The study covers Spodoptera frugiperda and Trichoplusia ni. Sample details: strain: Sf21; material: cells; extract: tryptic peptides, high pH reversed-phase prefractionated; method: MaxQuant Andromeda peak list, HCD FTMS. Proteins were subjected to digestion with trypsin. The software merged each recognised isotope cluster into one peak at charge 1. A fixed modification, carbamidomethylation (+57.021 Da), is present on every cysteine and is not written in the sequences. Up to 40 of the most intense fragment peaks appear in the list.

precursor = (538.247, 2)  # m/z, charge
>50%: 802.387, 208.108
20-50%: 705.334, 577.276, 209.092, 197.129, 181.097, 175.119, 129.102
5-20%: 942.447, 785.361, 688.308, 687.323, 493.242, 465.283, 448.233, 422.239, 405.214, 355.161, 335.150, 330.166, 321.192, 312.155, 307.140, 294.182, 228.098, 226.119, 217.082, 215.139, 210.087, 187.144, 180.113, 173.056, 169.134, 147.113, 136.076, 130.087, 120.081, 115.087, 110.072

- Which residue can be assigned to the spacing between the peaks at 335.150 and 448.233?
  Gap: 113.083 | Match: leucine or isoleucine (L/I) | Residue mass: 113.084

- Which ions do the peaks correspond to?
  b2 = 173.056, y1 = 175.119, y2 = 335.150, PQE internal = 355.161, y3 = 448.233, y4 = 577.276, y5-H2O = 687.323, y5-NH3 = 688.308, y5 = 705.334, y6-NH3 = 785.361, y6 = 802.387, y8-H2O = 942.447

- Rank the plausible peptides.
  - DGTPQEICR - 99%

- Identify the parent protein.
  Eukaryotic translation initiation factor 3 subunit C (LOC118274724, A0A2H1V5U3, Spodoptera frugiperda), residues 471 to 479 (shared; other genes: 1).

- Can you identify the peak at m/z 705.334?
  At m/z 705.334: y5, corresponding to the last 5 residues (QEICR), charge 1+.

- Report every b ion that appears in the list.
  b2.

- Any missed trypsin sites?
  Zero.